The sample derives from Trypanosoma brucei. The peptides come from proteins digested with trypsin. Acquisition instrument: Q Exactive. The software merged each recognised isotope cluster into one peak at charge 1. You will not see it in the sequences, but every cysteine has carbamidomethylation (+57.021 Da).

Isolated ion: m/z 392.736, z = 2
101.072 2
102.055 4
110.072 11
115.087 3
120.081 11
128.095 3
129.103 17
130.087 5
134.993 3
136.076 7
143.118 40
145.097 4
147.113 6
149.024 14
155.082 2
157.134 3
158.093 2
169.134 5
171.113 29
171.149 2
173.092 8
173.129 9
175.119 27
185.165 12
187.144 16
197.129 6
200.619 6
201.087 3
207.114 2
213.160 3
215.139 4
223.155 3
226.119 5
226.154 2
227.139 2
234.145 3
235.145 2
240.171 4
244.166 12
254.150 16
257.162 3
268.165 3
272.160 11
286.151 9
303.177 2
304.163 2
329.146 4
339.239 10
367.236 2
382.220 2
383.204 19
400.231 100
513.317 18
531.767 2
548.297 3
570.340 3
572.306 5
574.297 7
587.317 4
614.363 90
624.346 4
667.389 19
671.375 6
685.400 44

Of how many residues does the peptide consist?
It contains 7 residues.

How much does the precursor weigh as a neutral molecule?
M = (m/z − 1.00728) × 2 = 783.457 Da.

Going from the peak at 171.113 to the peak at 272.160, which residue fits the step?
Gap: 101.047 | Match: threonine (T) | Residue mass: 101.048

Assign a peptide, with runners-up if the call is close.
VATIPQR (99%)

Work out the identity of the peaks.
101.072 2 Imm-Q
102.055 4 ?
110.072 11 ?
115.087 3 ?
120.081 11 ?
128.095 3 ?
129.103 17 ?
130.087 5 ?
134.993 3 ?
136.076 7 ?
143.118 40 a2
145.097 4 AT-CO internal
147.113 6 ?
149.024 14 ?
155.082 2 AT-H2O internal
157.134 3 ?
158.093 2 y1-NH3
169.134 5 ?
171.113 29 b2
171.149 2 ?
173.092 8 AT internal
173.129 9 ?
175.119 27 y1
185.165 12 ?
187.144 16 TI-CO internal
197.129 6 TI-H2O internal
200.619 6 ?
201.087 3 ?
207.114 2 ?
213.160 3 ?
215.139 4 TI internal
223.155 3 ?
226.119 5 PQ internal
226.154 2 ?
227.139 2 ?
234.145 3 ?
235.145 2 ?
240.171 4 ?
244.166 12 a3
254.150 16 b3-H2O
257.162 3 y4^2
268.165 3 ?
272.160 11 b3
286.151 9 y2-NH3
303.177 2 y2
304.163 2 ?
329.146 4 ?
339.239 10 ?
367.236 2 b4-H2O
382.220 2 y3-H2O
383.204 19 y3-NH3
400.231 100 y3
513.317 18 y4
531.767 2 ?
548.297 3 ?
570.340 3 ?
572.306 5 ?
574.297 7 ?
587.317 4 ?
614.363 90 y5
624.346 4 ?
667.389 19 y6-H2O
671.375 6 ?
685.400 44 y6